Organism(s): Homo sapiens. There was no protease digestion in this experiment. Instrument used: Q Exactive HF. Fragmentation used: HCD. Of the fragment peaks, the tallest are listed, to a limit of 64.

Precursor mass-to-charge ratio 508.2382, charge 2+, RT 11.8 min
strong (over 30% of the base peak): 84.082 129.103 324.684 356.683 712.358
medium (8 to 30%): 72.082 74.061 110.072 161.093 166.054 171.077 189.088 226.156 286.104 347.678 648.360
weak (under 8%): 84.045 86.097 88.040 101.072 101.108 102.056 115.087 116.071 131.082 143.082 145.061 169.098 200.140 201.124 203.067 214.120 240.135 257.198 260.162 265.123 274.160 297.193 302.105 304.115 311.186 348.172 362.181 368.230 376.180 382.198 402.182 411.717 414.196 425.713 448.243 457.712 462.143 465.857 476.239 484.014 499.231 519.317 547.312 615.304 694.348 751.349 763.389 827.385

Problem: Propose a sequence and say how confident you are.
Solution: TSDPGRHVM[Oxidation] (0.99)

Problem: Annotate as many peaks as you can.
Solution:
356.683 y6^2+
712.358 y6
324.684 y6-64^2+
74.061 a1
161.093 a2
166.054 y1
648.360 y6-64
189.088 b2
72.082 imm(V)
171.077 b2-18
286.104 b3-18
110.072 imm(H)
265.123 y2
547.312 internal PGRHV
414.196 y7^2+
751.349 b7
457.712 y8^2+
476.239 precursor-64^2+
304.115 b3
448.243 internal PGRH
615.304 y5
425.713 b8^2+
102.056 y1-64
376.180 b7^2+
827.385 y7
311.186 internal PGR
763.389 y7-64
88.040 imm(D)
499.231 precursor-18^2+
382.198 y7-64^2+
201.124 y2-64
203.067 internal SD
402.182 y3
348.172 y6-17^2+

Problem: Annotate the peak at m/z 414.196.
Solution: The ion y7^2+ accounts for m/z 414.196: the last 7 residues (DPGRHVM), charge 2+.